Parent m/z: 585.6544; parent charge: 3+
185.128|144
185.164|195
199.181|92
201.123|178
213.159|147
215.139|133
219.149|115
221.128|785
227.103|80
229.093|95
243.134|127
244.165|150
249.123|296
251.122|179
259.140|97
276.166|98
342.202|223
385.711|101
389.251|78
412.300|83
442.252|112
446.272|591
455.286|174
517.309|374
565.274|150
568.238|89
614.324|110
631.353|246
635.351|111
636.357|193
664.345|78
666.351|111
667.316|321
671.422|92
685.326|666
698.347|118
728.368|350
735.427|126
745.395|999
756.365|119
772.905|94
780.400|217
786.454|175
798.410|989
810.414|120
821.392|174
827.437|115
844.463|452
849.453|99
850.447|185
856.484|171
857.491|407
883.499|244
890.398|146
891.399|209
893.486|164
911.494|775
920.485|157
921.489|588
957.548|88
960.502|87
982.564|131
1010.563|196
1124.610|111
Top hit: ENGRIDILVNNAGITR
How sure: confident
Modifications: none
Matched intensity: 57%
Cleavages seen: 9 of 15
Taxon: Chlorobaculum tepidum
Precursor neutral mass: 1753.941 Da
Stretches of unproven order: E1-D6, T15-R16
Explained peaks: {"276.166": "y2", "389.251": "y3", "446.272": "y4", "517.309": "y5", "631.353": "y6", "745.395": "y7", "844.463": "y8", "957.548": "y9", "685.326": "b6", "798.410": "b7", "911.494": "b8", "1010.563": "b9", "1124.610": "b10", "259.140": "y2-NH3", "614.324": "y6-NH3", "728.368": "y7-NH3", "827.437": "y8-NH3", "667.316": "b6-H2O", "780.400": "b7-H2O", "893.486": "b8-H2O", "883.499": "a8", "982.564": "a9", "185.164": "internal LV-CO", "213.159": "internal LV", "215.139": "internal IT", "229.093": "internal NN", "342.202": "internal IDI", "455.286": "internal IDIL"}

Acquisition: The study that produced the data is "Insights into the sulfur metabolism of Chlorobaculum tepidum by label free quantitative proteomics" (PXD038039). The sample was sourced from Chlorobaculum tepidum TLS. Cleavage enzyme: trypsin. The experiment used HCD for fragmentation.